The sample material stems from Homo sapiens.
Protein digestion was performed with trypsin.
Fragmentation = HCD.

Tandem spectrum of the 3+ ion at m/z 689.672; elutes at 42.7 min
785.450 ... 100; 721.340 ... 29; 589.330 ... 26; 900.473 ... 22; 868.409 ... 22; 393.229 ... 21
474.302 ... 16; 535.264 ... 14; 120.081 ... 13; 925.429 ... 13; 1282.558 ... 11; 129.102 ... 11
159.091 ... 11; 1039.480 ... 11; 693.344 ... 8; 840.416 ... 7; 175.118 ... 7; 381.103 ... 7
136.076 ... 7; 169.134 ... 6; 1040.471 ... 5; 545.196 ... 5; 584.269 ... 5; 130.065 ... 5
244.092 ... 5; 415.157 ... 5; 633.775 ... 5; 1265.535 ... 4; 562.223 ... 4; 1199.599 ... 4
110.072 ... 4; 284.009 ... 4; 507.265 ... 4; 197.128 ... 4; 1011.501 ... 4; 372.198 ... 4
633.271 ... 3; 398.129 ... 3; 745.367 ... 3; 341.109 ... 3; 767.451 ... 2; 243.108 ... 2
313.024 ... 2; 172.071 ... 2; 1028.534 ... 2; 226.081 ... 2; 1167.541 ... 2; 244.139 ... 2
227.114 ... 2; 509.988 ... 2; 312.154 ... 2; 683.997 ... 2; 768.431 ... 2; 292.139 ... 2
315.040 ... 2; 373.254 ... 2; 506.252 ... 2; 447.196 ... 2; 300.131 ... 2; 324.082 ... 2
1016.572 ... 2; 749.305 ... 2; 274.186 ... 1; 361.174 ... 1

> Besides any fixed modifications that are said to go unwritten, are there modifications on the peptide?
No, there is none to report.

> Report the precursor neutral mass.
From (m/z − 1.00728) × 3 we get 2065.994 Da.

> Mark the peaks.
175.118 [y1] | 274.186 [y2] | 373.254 [y3] | 474.302 [y4] | 589.330 [y5] | 785.450 [y7] | 393.229 [y7++] | 900.473 [y8] | 1028.534 [y9] | 1199.599 [y11] | 244.139 [b2] | 372.198 [b3] | 535.264 [b4] | 721.340 [b5] | 361.174 [b5++] | 868.409 [b6] | 925.429 [b7] | 1039.480 [b8] | 1167.541 [b9] | 584.269 [b9++] | 1282.558 [b10] | 768.431 [y7-NH3] | 1011.501 [y9-NH3] | 227.114 [b2-NH3] | 1265.535 [b10-NH3] | 633.271 [b10-NH3++] | 507.265 [a4] | 693.344 [a5] | 840.416 [a6] | 683.997 [precursor-NH3+++] | 169.134 [int. PV-CO] | 172.071 [int. GN] | 197.128 [int. PV] | 243.108 [int. NQ] | 244.092 [int. QD] | 300.131 [int. GNQ] | 312.154 [int. DPV] | 415.157 [int. GNQD] | 447.196 [int. FGNQ] | 120.081 [Imm-F] | 136.076 [Imm-Y] | 159.091 [Imm-W] | 633.775 [b10-NH3++ M+1]

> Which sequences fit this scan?
SRQYWFGNQDPVDTVVR (confidence 99%)